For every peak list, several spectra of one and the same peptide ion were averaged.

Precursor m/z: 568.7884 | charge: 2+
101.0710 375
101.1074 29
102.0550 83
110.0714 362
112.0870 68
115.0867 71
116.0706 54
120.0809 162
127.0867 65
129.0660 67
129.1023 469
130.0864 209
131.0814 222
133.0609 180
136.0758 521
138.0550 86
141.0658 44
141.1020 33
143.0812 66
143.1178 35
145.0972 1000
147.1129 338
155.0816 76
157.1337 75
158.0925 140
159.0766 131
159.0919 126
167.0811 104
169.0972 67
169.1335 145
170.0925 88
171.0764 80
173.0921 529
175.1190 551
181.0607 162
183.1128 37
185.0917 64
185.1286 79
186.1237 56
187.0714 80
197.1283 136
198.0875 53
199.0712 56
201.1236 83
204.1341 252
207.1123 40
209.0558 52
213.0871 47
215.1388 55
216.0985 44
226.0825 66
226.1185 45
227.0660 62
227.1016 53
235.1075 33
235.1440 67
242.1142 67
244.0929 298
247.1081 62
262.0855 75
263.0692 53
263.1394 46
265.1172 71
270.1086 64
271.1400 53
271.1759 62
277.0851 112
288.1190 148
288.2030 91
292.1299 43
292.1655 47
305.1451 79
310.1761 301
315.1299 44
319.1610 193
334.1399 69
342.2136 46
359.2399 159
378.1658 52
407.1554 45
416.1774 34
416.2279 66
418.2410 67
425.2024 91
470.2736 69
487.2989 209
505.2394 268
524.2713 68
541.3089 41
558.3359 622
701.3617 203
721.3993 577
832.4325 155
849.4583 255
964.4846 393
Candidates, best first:
1. TADQYAQALR: 99%
From protein: Periplasmic chaperone PpiD (ppiD, P0ADY1)
Position in protein: 148-157
Taxon: Escherichia coli
Order taken from the database: T1-A2
Fragment matches:
imm Q: 101.07
imm R-NH3: 112.09
imm Y: 136.08
a2: 145.10
b2-H2O: 155.08
internal-AL-CO: 157.13
y1-NH3: 158.09
internal-AD-CO: 159.08
b2: 173.09
y1: 175.12
internal-AL: 185.13
internal-AD: 187.07
internal-YA-CO: 207.11
internal-DQ-CO: 216.10
internal-YA: 235.11
internal-DQ: 244.09
b3-H2O: 270.11
internal-AQA: 271.14
y2-NH3: 271.18
b3: 288.12
y2: 288.20
internal-QY: 292.13
internal-ADQ: 315.13
y3-NH3: 342.21
y3: 359.24
internal-DQY: 407.16
b4: 416.18
y4-NH3: 470.27
y4: 487.30
y5-NH3: 541.31
y5: 558.34
y6: 721.40
y7-NH3: 832.43
y7: 849.46
y8: 964.48

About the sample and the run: organism=Escherichia coli. Method used for fragmentation: HCD.